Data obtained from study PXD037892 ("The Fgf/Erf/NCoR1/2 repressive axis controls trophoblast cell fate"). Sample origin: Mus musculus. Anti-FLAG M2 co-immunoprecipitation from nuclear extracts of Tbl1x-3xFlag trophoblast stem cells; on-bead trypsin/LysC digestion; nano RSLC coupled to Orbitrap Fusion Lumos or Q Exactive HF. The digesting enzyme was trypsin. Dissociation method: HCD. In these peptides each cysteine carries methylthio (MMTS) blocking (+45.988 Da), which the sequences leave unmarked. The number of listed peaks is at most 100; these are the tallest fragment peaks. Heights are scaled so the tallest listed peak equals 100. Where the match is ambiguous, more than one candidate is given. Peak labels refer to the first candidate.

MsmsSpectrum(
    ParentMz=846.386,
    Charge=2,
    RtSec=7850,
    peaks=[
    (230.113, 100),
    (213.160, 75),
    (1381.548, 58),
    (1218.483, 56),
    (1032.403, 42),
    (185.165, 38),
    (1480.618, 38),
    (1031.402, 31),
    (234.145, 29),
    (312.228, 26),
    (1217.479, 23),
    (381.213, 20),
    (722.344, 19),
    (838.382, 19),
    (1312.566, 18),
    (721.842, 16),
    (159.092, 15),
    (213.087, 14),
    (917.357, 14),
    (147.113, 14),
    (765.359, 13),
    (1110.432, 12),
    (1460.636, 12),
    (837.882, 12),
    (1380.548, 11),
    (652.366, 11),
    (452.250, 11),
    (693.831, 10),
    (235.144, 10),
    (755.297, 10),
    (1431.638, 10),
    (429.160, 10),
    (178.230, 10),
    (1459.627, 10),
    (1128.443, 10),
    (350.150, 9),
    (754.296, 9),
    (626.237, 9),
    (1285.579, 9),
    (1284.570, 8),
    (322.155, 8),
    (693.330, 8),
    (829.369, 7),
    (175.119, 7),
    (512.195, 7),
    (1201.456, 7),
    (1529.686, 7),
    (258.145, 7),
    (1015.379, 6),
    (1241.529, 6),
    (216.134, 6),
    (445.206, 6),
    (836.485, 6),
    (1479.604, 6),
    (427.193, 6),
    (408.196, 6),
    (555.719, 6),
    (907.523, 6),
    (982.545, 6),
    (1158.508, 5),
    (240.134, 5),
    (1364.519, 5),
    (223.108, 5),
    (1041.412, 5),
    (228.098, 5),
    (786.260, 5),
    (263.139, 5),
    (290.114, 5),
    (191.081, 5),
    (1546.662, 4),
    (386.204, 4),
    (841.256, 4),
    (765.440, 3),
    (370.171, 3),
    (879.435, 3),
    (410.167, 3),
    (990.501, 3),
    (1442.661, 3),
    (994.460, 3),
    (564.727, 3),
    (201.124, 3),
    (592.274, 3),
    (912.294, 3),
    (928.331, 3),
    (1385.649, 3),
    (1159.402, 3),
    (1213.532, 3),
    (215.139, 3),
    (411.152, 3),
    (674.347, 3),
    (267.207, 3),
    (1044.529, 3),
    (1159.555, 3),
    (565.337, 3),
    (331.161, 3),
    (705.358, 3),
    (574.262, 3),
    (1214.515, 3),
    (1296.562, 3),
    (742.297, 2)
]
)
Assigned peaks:
b2	213.160
a2	185.165
y8	1031.402
b3	312.228
y9	1217.479
imm(W)	159.092
y7	917.357
y10	1380.548
y6	754.296
y5	626.237
y1	175.119
y4	512.195
y11	1479.604
Best hit: IVVYWNYQNSTCR, very strong
Elemental formula: C75H110N20O21S2; Matched intensity: 24%; Cleavages seen: 9 of 12; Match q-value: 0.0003; Protein: Protease 1 (P15636); Location: 274-286; Observed mass: 1690.757 Da; Specificity: one end was not made by the enzyme; Stretches of unproven order: I1-V2, S10-C12